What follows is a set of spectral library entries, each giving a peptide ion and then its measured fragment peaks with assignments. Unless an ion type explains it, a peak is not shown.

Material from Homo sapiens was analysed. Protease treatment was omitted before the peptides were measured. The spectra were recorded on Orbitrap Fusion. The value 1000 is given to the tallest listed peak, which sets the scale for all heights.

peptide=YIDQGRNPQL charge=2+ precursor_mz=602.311
[
86.095,26 <imm. L/I>
136.076,94 <imm. Y>
226.119,10 <PQ internal>
249.160,101 <a_2>
277.155,29 <b_2>
357.213,22 <y_3>
392.182,11 <b_3>
684.380,45 <y_6>
733.363,14 <b_6>
795.412,16 <y_7-NH3>
812.438,63 <y_7>
847.406,58 <b_7>
909.453,10 <y_8-H2O>
910.438,35 <y_8-NH3>
927.464,219 <y_8>
1040.548,16 <y_9>
1072.515,65 <b_9>
1203.613,1000 <p>
]
Confidence in the match: very strong, 99%

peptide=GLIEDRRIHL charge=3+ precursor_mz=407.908
[
86.096,206 <imm. L/I>
110.072,86 <imm. H>
132.102,19 <y_1>
143.119,180 <a_2>
171.114,24 <b_2>
269.162,18 <y_2>
351.206,15 <y_8^3+>
538.346,13 <y_4>
694.450,89 <y_5>
809.478,35 <y_6>
920.510,55 <y_7-H2O>
921.500,42 <y_7-NH3>
938.521,215 <y_7>
1034.582,49 <y_8-NH3>
1051.606,742 <y_8>
1062.618,31 <a_9>
1090.616,104 <b_9>
1164.689,29 <y_9>
1221.712,1000 <p>
]
Confidence in the match: very strong, 99%